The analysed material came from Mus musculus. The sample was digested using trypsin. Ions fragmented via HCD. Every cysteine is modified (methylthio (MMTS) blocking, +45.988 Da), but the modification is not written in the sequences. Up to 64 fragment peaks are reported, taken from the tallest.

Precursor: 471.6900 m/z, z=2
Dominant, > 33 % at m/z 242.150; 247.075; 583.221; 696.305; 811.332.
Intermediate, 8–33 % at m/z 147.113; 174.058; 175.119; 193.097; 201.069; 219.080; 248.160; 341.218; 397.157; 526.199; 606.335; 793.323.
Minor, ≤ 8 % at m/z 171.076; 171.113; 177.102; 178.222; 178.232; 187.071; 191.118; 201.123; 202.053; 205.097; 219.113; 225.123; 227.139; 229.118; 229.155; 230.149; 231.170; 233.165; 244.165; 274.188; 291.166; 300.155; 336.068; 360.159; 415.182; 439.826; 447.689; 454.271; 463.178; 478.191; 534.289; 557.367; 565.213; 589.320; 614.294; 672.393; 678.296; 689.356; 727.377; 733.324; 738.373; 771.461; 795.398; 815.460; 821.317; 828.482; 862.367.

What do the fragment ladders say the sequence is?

A neutral mass of 941.365 Da follows from the precursor at m/z 471.6900 with charge 2+.

y series, C-terminal residue first, counted from water plus a proton (19.018):
y1 147.113: +128.095 = K
y2 248.160: +101.047 = T
y3 397.157: +148.997 = C(+45.99)
y4 526.199: +129.042 = E
y5 583.221: +57.022 = G
y6 696.305: +113.084 = L/I
y7 811.332: +115.027 = D
What is left from the last y ion to MH+: 131.04 = M

b series read N-terminus first; origin at a proton (1.007):
b2 247.075: +246.068 = a gap (could be C(+45.99) + P, or D + M, in either order)
b3 360.159: +113.084 = L/I

The spectrum is assigned to MDLGECTK, calculated mass 941.366 Da. The mass differences alone cannot distinguish L from I.

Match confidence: 99%
Interpreted peaks:
- 147.11: y1
- 171.11: int LG
- 187.07: int GE
- 201.12: int DL-CO
- 219.08: a2
- 229.12: int DL
- 230.15: y2-H2O
- 247.08: b2
- 248.16: y2
- 300.16: int LGE
- 336.07: int GEC
- 360.16: b3
- 397.16: y3
- 415.18: int DLGE
- 463.18: parent-NH3++
- 526.20: y4
- 565.21: y5-H2O
- 583.22: y5
- 678.30: y6-H2O
- 696.31: y6
- 793.32: y7-H2O
- 811.33: y7